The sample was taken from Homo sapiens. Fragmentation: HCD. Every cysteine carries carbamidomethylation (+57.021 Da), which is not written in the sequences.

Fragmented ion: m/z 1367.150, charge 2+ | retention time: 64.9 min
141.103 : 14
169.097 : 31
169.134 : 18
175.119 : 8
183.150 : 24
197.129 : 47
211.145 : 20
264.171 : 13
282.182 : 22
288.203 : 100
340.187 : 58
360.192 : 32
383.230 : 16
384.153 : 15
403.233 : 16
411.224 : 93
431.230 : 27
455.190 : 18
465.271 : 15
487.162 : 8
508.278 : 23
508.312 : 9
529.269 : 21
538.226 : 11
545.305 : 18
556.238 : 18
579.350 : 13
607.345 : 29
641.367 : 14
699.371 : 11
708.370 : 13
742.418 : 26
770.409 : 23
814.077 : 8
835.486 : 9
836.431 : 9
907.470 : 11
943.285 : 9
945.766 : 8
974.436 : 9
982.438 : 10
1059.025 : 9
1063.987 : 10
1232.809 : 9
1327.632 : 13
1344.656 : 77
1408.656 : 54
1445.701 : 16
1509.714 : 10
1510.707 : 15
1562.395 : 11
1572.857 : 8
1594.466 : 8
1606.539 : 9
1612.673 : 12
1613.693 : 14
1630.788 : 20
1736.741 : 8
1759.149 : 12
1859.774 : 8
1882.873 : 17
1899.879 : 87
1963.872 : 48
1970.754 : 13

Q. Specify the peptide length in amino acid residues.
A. Residues: 25.

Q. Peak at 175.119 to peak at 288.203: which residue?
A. The residue mass of leucine or isoleucine (L/I) is 113.084, which matches the gap of 113.084.

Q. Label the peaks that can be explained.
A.
m/z 288.203: y(2)
m/z 411.224: b(4)
m/z 1899.879: y(18)-CH4SO
m/z 1344.656: y(12)-CH4SO
m/z 340.187: internal PLE
m/z 1408.656: y(12)
m/z 1963.872: y(18)
m/z 197.129: internal PV
m/z 360.192: internal PVY
m/z 169.097: b(2)
m/z 607.345: b(6)
m/z 742.418: a(7)
m/z 183.150: internal PL-CO
m/z 770.409: b(7)
m/z 508.278: b(5)
m/z 282.182: b(3)
m/z 211.145: internal PL
m/z 1630.788: y(15)-CH4SO
m/z 545.305: y(5)
m/z 169.134: internal PV-CO
m/z 455.190: internal PGDNA
m/z 556.238: internal PGDNAT
m/z 1445.701: y(13)-CH4SO
m/z 383.230: a(4)
m/z 403.233: y(3)
m/z 384.153: internal PGDN
m/z 1510.707: y(13)+i
m/z 141.103: a(2)
m/z 708.370: y(6)
m/z 579.350: a(6)
m/z 264.171: b(3)-H2O
m/z 907.470: y(8)
m/z 699.371: internal PLEPVY
m/z 1509.714: y(13)
m/z 1063.987: y(19)²⁺
m/z 982.438: y(18)²⁺
m/z 836.431: y(7)
m/z 175.119: y(1)

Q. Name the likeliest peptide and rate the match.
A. APLEPVYPGDNATPEQM[Oxidation]AQYAADLR, probability 0.99

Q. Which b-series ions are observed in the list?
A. b2, b3, b4, b5, b6 and b7.

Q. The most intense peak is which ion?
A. That peak, m/z 288.203, is y(2): the last 2 residues (LR), charge 1+.